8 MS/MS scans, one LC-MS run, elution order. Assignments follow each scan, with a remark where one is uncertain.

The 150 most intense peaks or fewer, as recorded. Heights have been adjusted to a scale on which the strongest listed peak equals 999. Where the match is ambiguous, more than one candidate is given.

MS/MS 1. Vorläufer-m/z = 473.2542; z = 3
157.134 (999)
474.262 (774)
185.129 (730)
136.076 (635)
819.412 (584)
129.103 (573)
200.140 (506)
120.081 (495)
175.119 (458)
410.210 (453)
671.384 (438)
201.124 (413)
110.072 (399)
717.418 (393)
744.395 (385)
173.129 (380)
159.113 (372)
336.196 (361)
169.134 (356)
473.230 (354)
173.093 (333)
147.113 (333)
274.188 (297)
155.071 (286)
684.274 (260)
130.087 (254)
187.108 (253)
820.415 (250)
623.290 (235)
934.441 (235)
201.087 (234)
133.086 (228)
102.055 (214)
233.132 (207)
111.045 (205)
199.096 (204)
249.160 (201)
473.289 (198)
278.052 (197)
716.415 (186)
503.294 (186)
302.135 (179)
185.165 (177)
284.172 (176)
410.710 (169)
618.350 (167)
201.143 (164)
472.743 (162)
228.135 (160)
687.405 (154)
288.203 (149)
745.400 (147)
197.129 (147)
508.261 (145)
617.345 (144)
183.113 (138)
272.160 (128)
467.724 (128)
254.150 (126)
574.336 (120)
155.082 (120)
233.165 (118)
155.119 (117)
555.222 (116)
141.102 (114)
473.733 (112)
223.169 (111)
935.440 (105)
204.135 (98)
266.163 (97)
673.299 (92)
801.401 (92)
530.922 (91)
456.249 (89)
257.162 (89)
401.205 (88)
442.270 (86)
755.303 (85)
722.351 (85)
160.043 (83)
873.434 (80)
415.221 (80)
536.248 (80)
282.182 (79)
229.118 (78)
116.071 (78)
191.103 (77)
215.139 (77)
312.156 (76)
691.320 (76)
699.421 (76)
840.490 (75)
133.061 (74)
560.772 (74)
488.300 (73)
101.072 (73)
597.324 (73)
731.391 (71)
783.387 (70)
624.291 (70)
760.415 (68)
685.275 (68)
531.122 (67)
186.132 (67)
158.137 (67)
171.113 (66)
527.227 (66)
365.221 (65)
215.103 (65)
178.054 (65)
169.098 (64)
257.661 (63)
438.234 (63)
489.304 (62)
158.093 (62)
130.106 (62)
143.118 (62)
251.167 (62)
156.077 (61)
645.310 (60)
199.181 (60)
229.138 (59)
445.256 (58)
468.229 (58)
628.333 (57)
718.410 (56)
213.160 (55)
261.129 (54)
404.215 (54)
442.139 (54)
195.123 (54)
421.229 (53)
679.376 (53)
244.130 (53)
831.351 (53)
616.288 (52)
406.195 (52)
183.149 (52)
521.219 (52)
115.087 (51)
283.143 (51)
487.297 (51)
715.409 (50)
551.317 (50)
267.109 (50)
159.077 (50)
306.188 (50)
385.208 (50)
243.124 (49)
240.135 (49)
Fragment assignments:
110.07 → imm H
129.10 → y1-H2O
130.09 → y1-NH3
130.11 → y1-H2O M+1
147.11 → y1
157.13 → a2
158.14 → a2 M+1
185.13 → b2
186.13 → b2 M+1
254.15 → int ALS-H2O
266.16 → y2-H2O
272.16 → int ALS
284.17 → y2
302.14 → int SVD
312.16 → int VDP
401.21 → y7-H2O^2
410.21 → y7^2
410.71 → y7^2 M+1
415.22 → int LSVD
421.23 → y3
467.72 → y8^2
468.23 → y8^2 M+1
508.26 → y4
536.25 → int PVDSH
560.77 → y10^2
623.29 → y5
624.29 → y5 M+1
801.40 → y7-H2O
819.41 → y7
820.42 → y7 M+1
934.44 → y8
935.44 → y8 M+1
Best candidate: IALSVDPVDSHHK
Match confidence: near certain
Calculated monoisotopic mass: 1416.7361 Da
Precursor error: +3.3 ppm
Matched intensity: 29%

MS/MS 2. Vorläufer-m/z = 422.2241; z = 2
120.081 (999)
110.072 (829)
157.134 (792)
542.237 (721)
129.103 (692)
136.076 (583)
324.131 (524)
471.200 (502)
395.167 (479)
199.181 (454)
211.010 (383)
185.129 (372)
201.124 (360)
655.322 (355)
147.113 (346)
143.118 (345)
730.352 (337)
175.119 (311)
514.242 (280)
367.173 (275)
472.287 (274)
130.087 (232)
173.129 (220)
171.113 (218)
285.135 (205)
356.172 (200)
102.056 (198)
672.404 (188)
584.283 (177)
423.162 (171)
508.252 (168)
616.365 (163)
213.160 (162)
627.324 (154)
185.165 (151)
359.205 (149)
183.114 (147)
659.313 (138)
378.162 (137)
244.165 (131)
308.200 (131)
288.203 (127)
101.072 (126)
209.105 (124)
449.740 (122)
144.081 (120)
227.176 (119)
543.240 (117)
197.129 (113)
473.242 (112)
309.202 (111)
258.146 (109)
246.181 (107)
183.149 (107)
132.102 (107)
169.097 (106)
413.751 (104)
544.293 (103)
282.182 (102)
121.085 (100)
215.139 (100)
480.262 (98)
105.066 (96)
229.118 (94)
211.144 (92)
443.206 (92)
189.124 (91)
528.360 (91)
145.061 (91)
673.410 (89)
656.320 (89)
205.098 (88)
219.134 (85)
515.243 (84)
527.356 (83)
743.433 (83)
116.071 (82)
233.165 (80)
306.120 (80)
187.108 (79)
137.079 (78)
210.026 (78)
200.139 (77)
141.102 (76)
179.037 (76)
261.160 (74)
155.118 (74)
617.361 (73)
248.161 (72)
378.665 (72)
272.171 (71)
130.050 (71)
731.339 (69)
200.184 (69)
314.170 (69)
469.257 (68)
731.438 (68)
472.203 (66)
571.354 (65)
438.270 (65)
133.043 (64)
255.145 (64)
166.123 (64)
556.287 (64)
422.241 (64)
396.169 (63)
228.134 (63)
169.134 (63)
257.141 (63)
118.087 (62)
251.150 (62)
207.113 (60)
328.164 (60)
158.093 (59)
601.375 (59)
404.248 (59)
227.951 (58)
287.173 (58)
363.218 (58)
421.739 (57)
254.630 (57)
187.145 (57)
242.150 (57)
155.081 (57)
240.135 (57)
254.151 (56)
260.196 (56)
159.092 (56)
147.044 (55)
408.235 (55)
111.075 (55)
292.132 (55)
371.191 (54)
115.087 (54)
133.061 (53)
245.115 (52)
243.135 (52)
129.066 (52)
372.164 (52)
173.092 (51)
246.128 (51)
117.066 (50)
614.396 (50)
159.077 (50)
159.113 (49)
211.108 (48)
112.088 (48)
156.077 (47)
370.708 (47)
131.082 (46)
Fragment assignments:
110.07 → imm H
111.08 → imm H M+1
120.08 → imm F
121.09 → imm F M+1
157.13 → a2
171.11 → y2-H2O
185.13 → b2
189.12 → y2
254.63 → b5^2
324.13 → int DAH
328.16 → b6^2
356.17 → int AHF
371.19 → b4
395.17 → int ADAH
396.17 → int ADAH M+1
469.26 → int AHFI
471.20 → int DAHF
472.20 → int DAHF M+1
508.25 → b5
544.29 → y5
627.32 → a6
655.32 → b6
656.32 → b6 M+1
659.31 → y6
730.35 → y7
Best candidate: IADAHFIG
Match confidence: likely

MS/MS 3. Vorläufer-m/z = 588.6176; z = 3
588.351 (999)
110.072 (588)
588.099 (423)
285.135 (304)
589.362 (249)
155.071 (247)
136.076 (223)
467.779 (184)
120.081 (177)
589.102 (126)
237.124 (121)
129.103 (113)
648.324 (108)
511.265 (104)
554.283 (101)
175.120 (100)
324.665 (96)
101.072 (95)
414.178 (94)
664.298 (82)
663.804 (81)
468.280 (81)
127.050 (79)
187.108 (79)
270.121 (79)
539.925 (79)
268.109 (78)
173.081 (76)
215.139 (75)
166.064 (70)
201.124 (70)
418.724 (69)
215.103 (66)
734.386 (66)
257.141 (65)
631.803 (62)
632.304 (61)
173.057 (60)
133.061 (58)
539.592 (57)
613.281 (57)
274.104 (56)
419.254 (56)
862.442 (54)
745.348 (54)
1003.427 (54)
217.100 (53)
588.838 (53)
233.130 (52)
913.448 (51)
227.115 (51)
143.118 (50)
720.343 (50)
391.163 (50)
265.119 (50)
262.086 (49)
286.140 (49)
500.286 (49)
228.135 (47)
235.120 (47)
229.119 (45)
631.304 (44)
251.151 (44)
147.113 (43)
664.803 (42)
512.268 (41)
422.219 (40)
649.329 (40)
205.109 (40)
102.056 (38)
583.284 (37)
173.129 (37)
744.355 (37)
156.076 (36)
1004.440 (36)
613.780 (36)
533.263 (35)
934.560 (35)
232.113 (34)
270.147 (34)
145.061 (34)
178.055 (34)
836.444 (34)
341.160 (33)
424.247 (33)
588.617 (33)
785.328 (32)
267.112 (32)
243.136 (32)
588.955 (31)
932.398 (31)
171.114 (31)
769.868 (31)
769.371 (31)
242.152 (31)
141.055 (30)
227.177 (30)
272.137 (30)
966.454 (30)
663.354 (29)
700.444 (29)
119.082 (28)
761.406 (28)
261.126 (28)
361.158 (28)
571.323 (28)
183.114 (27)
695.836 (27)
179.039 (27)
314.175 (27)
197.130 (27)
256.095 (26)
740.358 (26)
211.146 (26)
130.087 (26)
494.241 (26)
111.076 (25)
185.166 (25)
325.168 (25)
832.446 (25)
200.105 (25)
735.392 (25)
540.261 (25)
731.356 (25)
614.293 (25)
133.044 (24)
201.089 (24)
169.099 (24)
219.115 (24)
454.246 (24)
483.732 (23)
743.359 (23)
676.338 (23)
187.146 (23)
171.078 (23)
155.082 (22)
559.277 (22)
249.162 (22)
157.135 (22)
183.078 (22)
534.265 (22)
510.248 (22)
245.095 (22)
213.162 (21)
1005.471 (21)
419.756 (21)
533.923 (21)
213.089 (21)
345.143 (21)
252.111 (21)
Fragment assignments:
101.07 → imm Q
102.06 → imm E
110.07 → imm H
111.08 → imm H M+1
120.08 → imm F
219.12 → y4-NH3^2
227.12 → y2
257.14 → a2
285.14 → b2
286.14 → b2 M+1
324.67 → y6^2
325.17 → y6^2 M+1
341.16 → y3
391.16 → int DGFA
414.18 → b3
422.22 → int HGIN
454.25 → y4
494.24 → y5-NH3
511.27 → y5
512.27 → y5 M+1
539.59 → y15^3
539.93 → y15^3 M+1
540.26 → y15^3 M+2
588.62 → precursor^3
588.96 → precursor^3 M+1
613.28 → b5
631.30 → y6-NH3
631.80 → y12-NH3^2
632.30 → y12-NH3^2 M+1
648.32 → y6
649.33 → y6 M+1
731.36 → y14-H2O^2
740.36 → y14^2
761.41 → y7
769.37 → b14^2
769.87 → b14^2 M+1
785.33 → b7
832.45 → y8
932.40 → b8
1003.43 → b9
Best candidate: FHEAQDGFAIHGINHA
Match confidence: near certain
Calculated monoisotopic mass: 1762.8176 Da
Precursor error: +7.6 ppm
Matched intensity: 29%

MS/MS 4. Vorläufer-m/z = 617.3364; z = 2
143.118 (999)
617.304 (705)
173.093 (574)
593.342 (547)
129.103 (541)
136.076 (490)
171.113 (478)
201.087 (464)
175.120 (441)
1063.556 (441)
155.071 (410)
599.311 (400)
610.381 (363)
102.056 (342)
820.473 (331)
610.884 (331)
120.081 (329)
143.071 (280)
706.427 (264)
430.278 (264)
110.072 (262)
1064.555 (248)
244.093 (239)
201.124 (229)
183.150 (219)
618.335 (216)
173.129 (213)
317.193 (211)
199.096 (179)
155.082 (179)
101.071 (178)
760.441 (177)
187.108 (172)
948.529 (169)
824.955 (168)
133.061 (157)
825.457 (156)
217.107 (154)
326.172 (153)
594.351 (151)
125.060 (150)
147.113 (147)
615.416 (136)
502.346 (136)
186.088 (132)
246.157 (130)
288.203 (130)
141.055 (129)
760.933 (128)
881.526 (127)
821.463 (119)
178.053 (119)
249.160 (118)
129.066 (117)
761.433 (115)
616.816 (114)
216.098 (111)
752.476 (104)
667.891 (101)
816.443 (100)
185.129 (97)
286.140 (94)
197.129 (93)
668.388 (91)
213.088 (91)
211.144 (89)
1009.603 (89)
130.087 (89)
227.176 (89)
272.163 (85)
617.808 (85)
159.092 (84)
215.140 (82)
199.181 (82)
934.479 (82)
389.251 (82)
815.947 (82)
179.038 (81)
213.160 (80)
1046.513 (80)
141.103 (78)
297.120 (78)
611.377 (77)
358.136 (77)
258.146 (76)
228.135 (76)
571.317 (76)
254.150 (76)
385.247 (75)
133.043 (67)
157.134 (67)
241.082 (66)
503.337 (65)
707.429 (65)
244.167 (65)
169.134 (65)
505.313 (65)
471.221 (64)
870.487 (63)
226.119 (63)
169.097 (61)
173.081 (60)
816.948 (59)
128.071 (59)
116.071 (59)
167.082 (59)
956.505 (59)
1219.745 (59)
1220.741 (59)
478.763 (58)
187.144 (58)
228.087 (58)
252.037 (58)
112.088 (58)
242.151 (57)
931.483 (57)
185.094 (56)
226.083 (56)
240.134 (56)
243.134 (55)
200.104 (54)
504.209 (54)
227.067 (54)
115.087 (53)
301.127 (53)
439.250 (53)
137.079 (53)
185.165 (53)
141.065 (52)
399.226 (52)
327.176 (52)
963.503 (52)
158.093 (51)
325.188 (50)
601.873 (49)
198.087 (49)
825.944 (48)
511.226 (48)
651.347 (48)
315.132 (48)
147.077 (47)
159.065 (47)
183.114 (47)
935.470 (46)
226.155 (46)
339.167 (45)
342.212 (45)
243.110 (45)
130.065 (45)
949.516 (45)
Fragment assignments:
101.07 → imm Q
112.09 → imm R-NH3
136.08 → imm Y
137.08 → imm Y M+1
143.12 → a2
158.09 → y1-NH3
171.11 → b2
175.12 → y1
246.16 → y2
258.15 → a3
286.14 → b3
317.19 → y3
358.14 → int DQN
430.28 → y4
471.22 → int DQNL
593.34 → y5
594.35 → y5 M+1
706.43 → y6
707.43 → y6 M+1
820.47 → y7
948.53 → y8
1063.56 → y9
1064.56 → y9 M+1
Best candidate: AVDQNLYLAAR
Match confidence: near certain
Calculated monoisotopic mass: 1232.6513 Da
Precursor error: +5.6 ppm
Matched intensity: 28%

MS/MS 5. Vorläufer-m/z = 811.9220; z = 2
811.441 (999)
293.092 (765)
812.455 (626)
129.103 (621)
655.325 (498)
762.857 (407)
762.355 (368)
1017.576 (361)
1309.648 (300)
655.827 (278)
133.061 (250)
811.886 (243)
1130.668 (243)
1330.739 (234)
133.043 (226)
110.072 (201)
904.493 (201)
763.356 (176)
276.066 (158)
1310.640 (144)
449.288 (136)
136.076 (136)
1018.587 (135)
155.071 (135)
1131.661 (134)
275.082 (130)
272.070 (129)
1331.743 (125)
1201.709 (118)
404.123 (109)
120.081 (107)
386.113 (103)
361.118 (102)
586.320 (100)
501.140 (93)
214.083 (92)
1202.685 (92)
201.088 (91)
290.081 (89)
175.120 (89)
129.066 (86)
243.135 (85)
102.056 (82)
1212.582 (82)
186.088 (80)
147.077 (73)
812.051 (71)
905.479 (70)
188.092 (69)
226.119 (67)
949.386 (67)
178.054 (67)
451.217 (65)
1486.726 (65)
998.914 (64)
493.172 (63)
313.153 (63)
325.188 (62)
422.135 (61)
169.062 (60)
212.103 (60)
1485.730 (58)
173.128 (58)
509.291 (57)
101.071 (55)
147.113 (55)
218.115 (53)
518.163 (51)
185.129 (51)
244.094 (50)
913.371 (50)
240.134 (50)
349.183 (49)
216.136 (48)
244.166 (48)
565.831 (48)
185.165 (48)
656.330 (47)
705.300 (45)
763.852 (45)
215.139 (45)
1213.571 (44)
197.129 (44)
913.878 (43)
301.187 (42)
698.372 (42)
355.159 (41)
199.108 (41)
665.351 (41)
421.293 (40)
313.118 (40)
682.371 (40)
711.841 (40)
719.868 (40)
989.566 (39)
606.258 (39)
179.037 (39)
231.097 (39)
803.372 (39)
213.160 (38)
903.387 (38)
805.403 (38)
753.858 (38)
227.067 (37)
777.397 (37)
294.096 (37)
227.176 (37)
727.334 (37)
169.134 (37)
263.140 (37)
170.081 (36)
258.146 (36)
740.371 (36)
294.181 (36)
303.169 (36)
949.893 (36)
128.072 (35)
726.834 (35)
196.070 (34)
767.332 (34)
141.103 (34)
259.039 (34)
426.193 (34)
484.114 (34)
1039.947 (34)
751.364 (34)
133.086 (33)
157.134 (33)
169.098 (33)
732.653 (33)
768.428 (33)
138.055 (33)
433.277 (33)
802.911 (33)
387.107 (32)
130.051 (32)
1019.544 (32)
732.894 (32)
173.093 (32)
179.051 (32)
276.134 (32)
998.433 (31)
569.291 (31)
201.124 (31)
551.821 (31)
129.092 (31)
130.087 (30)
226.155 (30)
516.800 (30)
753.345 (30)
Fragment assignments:
102.06 → imm E
110.07 → imm H
133.04 → imm C(cam)
133.06 → y1
185.17 → a2
213.16 → b2
275.08 → y2-H2O
276.07 → y2-NH3
293.09 → y2
294.10 → y2 M+1
361.12 → int AEC[Carbamidomethyl]
404.12 → y3-H2O
421.29 → a4
422.14 → y3
449.29 → b4
493.17 → y4
509.29 → b10^2
565.83 → b11^2
569.29 → int PATGEI
606.26 → y5
802.91 → precursor-H2O^2
904.49 → b9
1017.58 → b10
1018.59 → b10 M+1
1130.67 → b11
1330.74 → b13
1331.74 → b13 M+1
Best candidate: VIVHPATGEIIAEC[Carbamidomethyl]N
Match confidence: toss-up
Competing matches: VIVHPATGEILAEC[Carbamidomethyl]N, toss-up
The I/L forms fit the peaks equally well.

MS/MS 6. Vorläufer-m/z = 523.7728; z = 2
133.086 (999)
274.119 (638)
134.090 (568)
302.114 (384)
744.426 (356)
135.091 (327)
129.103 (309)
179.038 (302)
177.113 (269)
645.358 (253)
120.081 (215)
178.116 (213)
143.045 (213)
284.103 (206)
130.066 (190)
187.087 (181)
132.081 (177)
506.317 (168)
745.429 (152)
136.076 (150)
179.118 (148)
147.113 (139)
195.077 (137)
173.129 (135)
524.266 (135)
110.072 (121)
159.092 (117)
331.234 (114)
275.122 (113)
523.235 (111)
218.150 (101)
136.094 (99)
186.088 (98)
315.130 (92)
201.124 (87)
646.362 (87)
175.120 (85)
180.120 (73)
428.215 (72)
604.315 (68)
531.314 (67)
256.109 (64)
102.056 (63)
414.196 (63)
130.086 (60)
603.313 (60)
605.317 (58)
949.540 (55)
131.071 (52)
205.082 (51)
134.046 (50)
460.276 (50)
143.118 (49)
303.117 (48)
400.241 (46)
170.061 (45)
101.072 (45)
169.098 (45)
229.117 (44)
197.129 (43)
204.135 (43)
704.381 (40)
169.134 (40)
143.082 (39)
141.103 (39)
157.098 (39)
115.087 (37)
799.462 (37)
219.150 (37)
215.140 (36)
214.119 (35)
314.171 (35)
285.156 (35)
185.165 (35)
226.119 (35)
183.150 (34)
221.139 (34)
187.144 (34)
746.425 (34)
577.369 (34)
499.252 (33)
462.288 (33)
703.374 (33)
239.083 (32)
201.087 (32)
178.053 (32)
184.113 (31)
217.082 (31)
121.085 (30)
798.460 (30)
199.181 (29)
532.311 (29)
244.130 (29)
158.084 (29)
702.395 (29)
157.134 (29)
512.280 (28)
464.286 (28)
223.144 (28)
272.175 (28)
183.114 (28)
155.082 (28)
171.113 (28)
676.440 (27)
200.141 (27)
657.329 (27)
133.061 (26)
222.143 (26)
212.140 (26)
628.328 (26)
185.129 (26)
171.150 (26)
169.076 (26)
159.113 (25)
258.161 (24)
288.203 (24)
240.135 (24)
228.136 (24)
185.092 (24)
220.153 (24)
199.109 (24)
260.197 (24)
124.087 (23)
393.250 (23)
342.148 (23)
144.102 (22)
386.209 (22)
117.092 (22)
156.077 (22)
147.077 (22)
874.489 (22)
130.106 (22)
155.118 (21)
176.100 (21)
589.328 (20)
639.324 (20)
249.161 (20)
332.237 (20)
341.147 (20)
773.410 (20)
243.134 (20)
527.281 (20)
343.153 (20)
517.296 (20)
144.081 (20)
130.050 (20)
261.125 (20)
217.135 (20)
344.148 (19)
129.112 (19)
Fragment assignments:
102.06 → imm E
129.10 → y1-H2O
130.09 → y1-NH3
147.11 → y1
159.09 → imm W
200.14 → y2-H2O
201.12 → y2-NH3
218.15 → y2
274.12 → a2
275.12 → a2 M+1
284.10 → b2-H2O
285.16 → int VNA
302.11 → b2
303.12 → b2 M+1
314.17 → int AEL
315.13 → int NAE
331.23 → y3
332.24 → y3 M+1
414.20 → int VNAE
428.22 → int NAEL
460.28 → y4
531.31 → y5
628.33 → y6-NH3
645.36 → y6
646.36 → y6 M+1
744.43 → y7
745.43 → y7 M+1
746.43 → y7 M+2
Best candidate: DWVNAELAK selected as M+1
Match confidence: near certain
Calculated monoisotopic mass: 1044.5240 Da
Matched intensity: 31%

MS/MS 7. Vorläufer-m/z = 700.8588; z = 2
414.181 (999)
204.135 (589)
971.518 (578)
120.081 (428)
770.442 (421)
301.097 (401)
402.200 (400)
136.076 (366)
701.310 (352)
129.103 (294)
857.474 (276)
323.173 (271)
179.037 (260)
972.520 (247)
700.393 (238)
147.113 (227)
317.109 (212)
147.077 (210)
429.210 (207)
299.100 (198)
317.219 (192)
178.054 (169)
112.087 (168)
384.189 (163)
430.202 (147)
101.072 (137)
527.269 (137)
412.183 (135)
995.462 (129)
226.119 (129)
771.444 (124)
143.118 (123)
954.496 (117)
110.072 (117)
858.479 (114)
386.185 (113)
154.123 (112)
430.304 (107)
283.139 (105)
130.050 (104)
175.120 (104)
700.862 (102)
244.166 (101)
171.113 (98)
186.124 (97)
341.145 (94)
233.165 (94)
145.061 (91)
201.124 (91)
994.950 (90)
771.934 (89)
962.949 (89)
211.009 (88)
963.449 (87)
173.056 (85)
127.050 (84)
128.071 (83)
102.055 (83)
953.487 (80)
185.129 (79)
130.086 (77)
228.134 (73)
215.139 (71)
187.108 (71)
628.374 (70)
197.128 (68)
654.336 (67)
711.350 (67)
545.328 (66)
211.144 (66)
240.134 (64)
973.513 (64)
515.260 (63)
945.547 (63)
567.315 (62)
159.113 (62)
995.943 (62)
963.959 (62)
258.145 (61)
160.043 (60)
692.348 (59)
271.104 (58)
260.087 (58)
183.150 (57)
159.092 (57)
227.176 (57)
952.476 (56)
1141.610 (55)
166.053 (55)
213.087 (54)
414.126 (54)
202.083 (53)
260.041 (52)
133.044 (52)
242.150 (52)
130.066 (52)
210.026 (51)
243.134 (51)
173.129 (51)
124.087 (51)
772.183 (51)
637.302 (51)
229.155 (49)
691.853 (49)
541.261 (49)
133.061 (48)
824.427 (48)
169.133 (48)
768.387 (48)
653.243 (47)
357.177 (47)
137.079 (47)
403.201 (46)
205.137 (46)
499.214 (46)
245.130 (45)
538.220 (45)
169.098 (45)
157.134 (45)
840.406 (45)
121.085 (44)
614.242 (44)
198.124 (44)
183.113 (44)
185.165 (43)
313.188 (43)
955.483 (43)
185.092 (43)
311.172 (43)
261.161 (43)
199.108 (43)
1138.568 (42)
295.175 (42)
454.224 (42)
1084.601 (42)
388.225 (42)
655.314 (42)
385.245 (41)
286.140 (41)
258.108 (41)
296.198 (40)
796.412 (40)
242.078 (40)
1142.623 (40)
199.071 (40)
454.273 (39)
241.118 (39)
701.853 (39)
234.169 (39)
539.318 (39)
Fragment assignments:
101.07 → imm Q
129.10 → y1-H2O
130.09 → y1-NH3
145.06 → a2
147.11 → y1
173.06 → b2
186.12 → y2-H2O
187.11 → y2-NH3
202.08 → int GSG
204.14 → y2
205.14 → y2 M+1
240.13 → int SGI-H2O
242.08 → b3-H2O
258.15 → int SGI
260.09 → b3
299.10 → b4-H2O
317.11 → b4
317.22 → y3
341.15 → int PQD
357.18 → int QDL
412.18 → b5-H2O
430.30 → y4
545.33 → y5
567.32 → int PQDLI
614.24 → b7-NH3
691.85 → precursor-H2O^2
692.35 → precursor-NH3^2
770.44 → y7
771.44 → y7 M+1
857.47 → y8
858.48 → y8 M+1
954.50 → y9-NH3
971.52 → y9
972.52 → y9 M+1
1084.60 → y10
Best candidate: N[Deamidated]GSGINSPQDLIGK
Match confidence: near certain
Calculated monoisotopic mass: 1399.6943 Da
Precursor error: +6.2 ppm
Matched intensity: 32%

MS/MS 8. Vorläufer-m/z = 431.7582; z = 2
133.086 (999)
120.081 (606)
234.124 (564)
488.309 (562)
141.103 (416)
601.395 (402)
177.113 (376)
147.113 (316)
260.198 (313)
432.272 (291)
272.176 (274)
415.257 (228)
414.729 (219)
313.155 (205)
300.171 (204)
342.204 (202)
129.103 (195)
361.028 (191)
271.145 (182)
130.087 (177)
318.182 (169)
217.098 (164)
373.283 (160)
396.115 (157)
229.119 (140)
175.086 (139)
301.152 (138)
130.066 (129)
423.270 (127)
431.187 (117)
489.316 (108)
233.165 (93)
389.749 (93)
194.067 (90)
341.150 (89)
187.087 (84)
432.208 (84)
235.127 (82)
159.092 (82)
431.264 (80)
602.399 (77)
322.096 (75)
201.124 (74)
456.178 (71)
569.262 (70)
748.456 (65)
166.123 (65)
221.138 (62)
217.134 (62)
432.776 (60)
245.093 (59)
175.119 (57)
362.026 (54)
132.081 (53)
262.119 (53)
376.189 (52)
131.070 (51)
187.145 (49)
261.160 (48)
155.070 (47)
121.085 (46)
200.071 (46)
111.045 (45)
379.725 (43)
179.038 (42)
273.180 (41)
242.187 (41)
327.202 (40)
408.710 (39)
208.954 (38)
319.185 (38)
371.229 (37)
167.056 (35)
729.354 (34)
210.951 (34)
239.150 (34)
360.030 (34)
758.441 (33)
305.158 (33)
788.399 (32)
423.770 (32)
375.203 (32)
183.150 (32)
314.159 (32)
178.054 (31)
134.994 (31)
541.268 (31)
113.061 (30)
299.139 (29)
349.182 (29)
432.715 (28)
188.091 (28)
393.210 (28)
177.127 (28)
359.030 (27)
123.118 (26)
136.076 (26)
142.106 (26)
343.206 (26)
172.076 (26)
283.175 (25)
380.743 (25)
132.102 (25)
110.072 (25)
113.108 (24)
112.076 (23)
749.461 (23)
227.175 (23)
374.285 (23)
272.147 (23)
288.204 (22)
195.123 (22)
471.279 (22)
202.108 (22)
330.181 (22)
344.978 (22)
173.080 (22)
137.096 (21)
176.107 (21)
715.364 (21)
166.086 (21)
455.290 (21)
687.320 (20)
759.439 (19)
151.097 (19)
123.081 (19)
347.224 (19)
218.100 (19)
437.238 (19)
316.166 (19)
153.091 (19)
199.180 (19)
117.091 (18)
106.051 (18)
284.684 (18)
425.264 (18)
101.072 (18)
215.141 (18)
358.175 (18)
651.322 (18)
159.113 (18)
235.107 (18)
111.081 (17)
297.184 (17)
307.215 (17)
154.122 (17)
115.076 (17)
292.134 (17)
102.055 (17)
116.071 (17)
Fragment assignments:
120.08 → imm F
121.09 → imm F M+1
129.10 → y1-H2O
130.09 → y1-NH3
147.11 → y1
234.12 → a2
235.13 → a2 M+1
242.19 → y2-H2O
245.09 → b2-NH3
260.20 → y2
262.12 → b2
342.20 → int IDI
343.21 → int IDI M+1
358.18 → b3-NH3
373.28 → y3
374.29 → y3 M+1
375.20 → b3
376.19 → int FID
455.29 → int IDIL
471.28 → y4-NH3
488.31 → y4
489.32 → y4 M+1
601.40 → y5
602.40 → y5 M+1
748.46 → y6
749.46 → y6 M+1
Best candidate: NFIDILK
Match confidence: near certain
Calculated monoisotopic mass: 861.4960 Da
Precursor error: +6.8 ppm
Matched intensity: 33%

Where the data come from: Protein digestion was performed with trypsin. Tandem mass spectra were obtained on Q Exactive by means of HCD fragmentation.